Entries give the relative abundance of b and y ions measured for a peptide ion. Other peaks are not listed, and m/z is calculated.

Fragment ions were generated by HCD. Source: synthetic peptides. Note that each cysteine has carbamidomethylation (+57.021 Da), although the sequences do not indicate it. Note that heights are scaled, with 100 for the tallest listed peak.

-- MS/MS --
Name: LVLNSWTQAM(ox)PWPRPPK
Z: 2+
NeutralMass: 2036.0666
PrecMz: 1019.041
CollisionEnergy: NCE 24
mass|abundance|annotation
213.1598|24.3|b2
341.2183|54.9|y3
594.3722|84.2|y5
799.4008|15.6|y13++
848.9351|9.5|b14++
856.4223|23.9|y14++
877.5043|100.0|y7
912.9644|58.9|y15++
1013.5414|31.7|b9
1024.5397|35.6|y8
1095.5768|16.8|y9
1160.5769|19.3|b10
1223.6354|21.7|y10
1324.6831|34.4|y11
1443.7090|11.8|b12
1510.7623|12.3|y12
1696.8628|23.4|b14

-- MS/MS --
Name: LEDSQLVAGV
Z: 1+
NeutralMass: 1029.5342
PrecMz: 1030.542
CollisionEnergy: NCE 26
mass|abundance|annotation
243.1339|7.7|b2
246.1448|4.5|y3
358.1609|12.1|b3
445.1929|8.1|b4
458.2973|9.5|y5
573.2515|65.4|b5
686.3356|100.0|b6
785.4039|76.6|b7
856.4411|51.8|b8
913.4625|18.6|b9

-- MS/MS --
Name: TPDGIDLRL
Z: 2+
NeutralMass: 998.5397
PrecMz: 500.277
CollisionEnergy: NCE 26
mass|abundance|annotation
132.1019|1.0|y1
199.1077|13.3|b2
288.2030|3.4|y2
314.1347|7.6|b3
315.2027|0.4|y5++
371.1561|4.4|b4
401.2269|1.3|y7++
401.2871|31.7|y3
434.7298|3.9|b8++
449.7533|100.0|y8++
484.2402|3.5|b5
516.3140|21.7|y4
599.2672|14.4|b6
629.3981|5.3|y5
686.4196|23.6|y6
712.3512|0.4|b7
801.4465|46.0|y7
868.4523|0.5|b8
898.4993|8.0|y8

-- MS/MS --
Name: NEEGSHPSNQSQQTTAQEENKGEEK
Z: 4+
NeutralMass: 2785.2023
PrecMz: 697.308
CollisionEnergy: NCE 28
mass|abundance|annotation
147.1128|1.8|y1
244.0928|34.6|b2
276.1554|5.2|y2
373.1354|9.6|b3
417.2036|0.9|y7++
419.6699|0.9|b8++
455.2160|0.7|y12+++
462.2195|2.4|y4
476.6914|2.1|b9++
481.7249|1.2|y8++
497.9022|1.2|y13+++
540.5884|2.3|y14+++
540.7207|5.0|b10++
545.7542|1.3|y9++
569.5991|3.3|y15+++
581.2728|6.0|y10++
584.2367|3.9|b11++
612.2853|1.1|y16+++
631.7966|11.9|y11++
648.2660|2.5|b12++
650.2996|1.2|y17+++
654.2478|3.1|b6
682.3204|26.7|y12++
704.3574|0.9|y6
711.6612|14.8|y19+++
746.3497|34.0|y13++
757.3475|3.0|y20+++
786.3582|3.3|y21+++
794.6778|1.3|b22+++
805.3654|50.1|y22+++
810.3790|18.0|y14++
833.4000|2.4|y7
848.3795|100.0|y23+++
853.8950|22.0|y15++
891.3937|13.3|y24+++
917.9243|2.2|y16++
952.3755|1.4|b9
962.4425|1.9|y8
974.9458|2.4|y17++
1066.9882|10.1|y19++
1080.4341|1.4|b10
1090.5011|2.0|y9
1161.5382|2.3|y10
1262.5859|1.2|y11

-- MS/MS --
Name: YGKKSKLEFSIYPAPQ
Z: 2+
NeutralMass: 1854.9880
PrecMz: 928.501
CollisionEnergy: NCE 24
mass|abundance|annotation
147.0764|8.2|y1
244.1292|100.0|y2
315.1663|6.5|y3
349.1870|2.8|b3
412.2191|53.9|y4
575.2824|18.5|y5
722.8954|15.3|b12++
771.4218|9.0|b13++
805.4930|3.2|b7
806.9403|40.8|b14++
934.5356|4.1|b8
1081.6040|6.6|b9
1164.5935|3.2|y10
1281.7201|16.3|b11
1379.7206|2.8|y12
1444.7834|59.1|b12
1612.8734|37.2|b14

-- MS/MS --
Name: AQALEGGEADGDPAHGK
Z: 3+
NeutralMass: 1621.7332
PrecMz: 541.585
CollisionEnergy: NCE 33
mass|abundance|annotation
147.1128|5.0|y1
200.1030|75.0|b2
204.1343|19.3|y2
255.1452|16.4|y5++
271.1401|39.1|b3
341.1932|20.1|y3
384.2242|4.3|b4
398.6828|4.5|y8++
412.2303|4.4|y4
434.2014|9.1|y9++
498.7227|1.7|y10++
509.2831|100.0|y5
513.2667|3.5|b5
527.2334|6.4|y11++
555.7441|21.4|y12++
620.2654|23.6|y13++
624.3100|5.9|y6
627.3097|3.7|b7
676.8075|13.8|y14++
681.3315|32.5|y7
712.3260|19.4|y15++
756.3522|4.8|b8
796.3584|36.4|y8
867.3955|30.8|y9
996.4381|6.5|y10
1053.4596|7.8|y11
1110.4811|22.6|y12
1239.5237|8.5|y13

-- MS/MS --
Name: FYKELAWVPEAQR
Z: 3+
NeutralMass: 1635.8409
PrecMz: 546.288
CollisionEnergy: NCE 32
mass|abundance|annotation
175.1190|3.9|y1
300.6586|41.4|y5++
303.1775|0.6|y2
311.1390|1.6|b2
350.1928|0.8|y6++
374.2146|14.5|y3
439.2340|0.4|b3
469.7422|2.7|b7++
503.2572|13.3|y4
568.2766|2.4|b4
600.3100|100.0|y5
681.3607|3.0|b5
699.3784|3.9|y6
752.3978|9.7|b6
885.4577|0.7|y7
938.4771|14.1|b7
1037.5455|2.3|b8

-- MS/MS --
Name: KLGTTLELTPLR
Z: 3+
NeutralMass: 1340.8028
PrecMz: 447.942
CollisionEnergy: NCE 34
mass|abundance|annotation
175.1190|27.9|y1
193.1315|24.4|y3++
242.1863|2.3|b2
243.6554|6.5|y4++
288.2030|10.8|y2
299.2078|1.2|b3
300.1974|0.3|y5++
307.6972|0.4|b6++
372.2185|1.1|b7++
385.2558|100.0|y3
400.2554|3.1|b4
421.2607|0.8|y7++
479.2844|1.8|b9++
486.3035|51.1|y4
501.3031|21.7|b5
599.3875|35.1|y5
607.3611|0.3|y11++
614.3872|17.5|b6
728.4301|17.5|y6
743.4298|22.4|b7
841.5142|0.6|y7
856.5139|5.0|b8
957.5615|0.3|b9

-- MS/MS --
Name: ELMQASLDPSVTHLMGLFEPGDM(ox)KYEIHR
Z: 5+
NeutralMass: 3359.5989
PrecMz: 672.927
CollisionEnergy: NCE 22
mass|abundance|annotation
175.1190|2.3|y1
243.1339|9.0|b2
374.1744|3.5|b3
421.2047|46.3|y10+++
496.7527|3.4|y7++
502.2330|5.5|b4
513.2416|3.9|y12+++
573.2701|14.5|b5
582.7770|3.6|y9++
631.3033|92.3|y10++
660.3021|13.3|b6
695.8246|6.0|y11++
763.7100|4.4|y19+++
769.3588|6.6|y12++
773.3862|4.9|b7
792.7207|11.6|y20+++
825.0716|100.0|y21+++
854.4116|6.3|y14++
855.9131|6.0|b16++
863.4139|26.2|y22+++
888.4131|10.4|b8
901.1086|7.2|y23+++
912.4551|12.8|b17++
985.9894|5.7|b18++
1050.5106|4.9|b19++

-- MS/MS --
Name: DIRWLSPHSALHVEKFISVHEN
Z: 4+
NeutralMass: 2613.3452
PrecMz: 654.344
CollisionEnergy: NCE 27
mass|abundance|annotation
133.0608|100.0|y1
229.1183|39.0|b2
399.1623|27.2|y3
434.7374|6.9|b7++
487.2587|14.9|y8++
498.2307|18.5|y4
503.2669|22.4|b8++
546.7829|13.3|b9++
547.9547|21.5|b14+++
571.2987|10.6|b4
590.6530|33.2|b15+++
615.3198|14.4|y16+++
638.8435|17.1|b11++
639.6758|19.5|b16+++
684.3828|13.3|b5
707.3729|32.3|b12++
756.9072|15.5|b13++
771.4148|32.4|b6
785.0903|19.9|b20+++
805.4203|30.4|y14++
821.4285|19.4|b14++
845.4152|20.8|y7
885.4759|11.2|b15++
973.5101|29.0|y8